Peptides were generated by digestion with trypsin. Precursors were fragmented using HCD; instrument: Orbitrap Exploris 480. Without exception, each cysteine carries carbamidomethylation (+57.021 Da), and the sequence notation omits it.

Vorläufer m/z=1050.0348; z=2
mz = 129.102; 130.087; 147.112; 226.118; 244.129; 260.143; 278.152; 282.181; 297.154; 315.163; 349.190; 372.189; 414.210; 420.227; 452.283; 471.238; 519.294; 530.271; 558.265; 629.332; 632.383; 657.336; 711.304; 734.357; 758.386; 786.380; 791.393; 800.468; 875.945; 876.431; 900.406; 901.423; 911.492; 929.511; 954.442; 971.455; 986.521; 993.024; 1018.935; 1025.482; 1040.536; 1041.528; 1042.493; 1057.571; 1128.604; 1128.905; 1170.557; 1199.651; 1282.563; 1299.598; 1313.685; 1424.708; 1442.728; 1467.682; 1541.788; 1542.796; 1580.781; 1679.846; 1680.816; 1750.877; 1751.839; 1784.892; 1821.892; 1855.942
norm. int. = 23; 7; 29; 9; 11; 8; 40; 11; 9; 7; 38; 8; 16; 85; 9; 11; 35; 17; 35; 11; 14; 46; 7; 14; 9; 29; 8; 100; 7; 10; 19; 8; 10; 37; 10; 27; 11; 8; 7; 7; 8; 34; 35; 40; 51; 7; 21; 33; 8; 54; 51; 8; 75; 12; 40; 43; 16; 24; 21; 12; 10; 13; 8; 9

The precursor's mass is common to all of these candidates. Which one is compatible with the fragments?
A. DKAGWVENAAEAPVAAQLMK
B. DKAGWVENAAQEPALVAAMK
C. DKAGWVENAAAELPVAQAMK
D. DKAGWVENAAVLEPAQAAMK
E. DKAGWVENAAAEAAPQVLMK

B = DKAGWVENAAQEPALVAAMK. Matched b and y ions stand at 22 for A, 34 for B, 24 for C, 25 for D and 21 for E.

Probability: 99%
Annotated peaks: 129.102 -> y1-H2O, 130.087 -> y1-NH3, 147.112 -> y1, 226.118 -> b2-H2O, 244.129 -> b2, 260.143 -> y2-H2O, 278.152 -> y2, 282.181 -> int. PAL, 297.154 -> b3-H2O, 315.163 -> b3, 349.190 -> y3, 372.189 -> b4, 414.210 -> int. AGWV, 420.227 -> y4, 452.283 -> int. PALVA, 519.294 -> y5, 530.271 -> a5, 558.265 -> b5, 632.383 -> y6, 657.336 -> b6, 734.357 -> b14^2+, 758.386 -> a7, 786.380 -> b7, 800.468 -> y8, 875.945 -> b17^2+, 900.406 -> b8, 911.492 -> y9-H2O, 929.511 -> y9, 954.442 -> b9-NH3, 971.455 -> b9, 1025.482 -> b10-NH3, 1040.536 -> y10-NH3, 1041.528 -> precursor-NH3^2+, 1042.493 -> b10, 1057.571 -> y10, 1128.604 -> y11, 1170.557 -> b11, 1199.651 -> y12, 1282.563 -> b12-NH3, 1299.598 -> b12, 1313.685 -> y13, 1424.708 -> y14-H2O, 1442.728 -> y14, 1467.682 -> b14, 1541.788 -> y15, 1542.796 -> y15 13C, 1580.781 -> b15, 1679.846 -> b16, 1750.877 -> b17, 1784.892 -> y17, 1821.892 -> b18, 1855.942 -> y18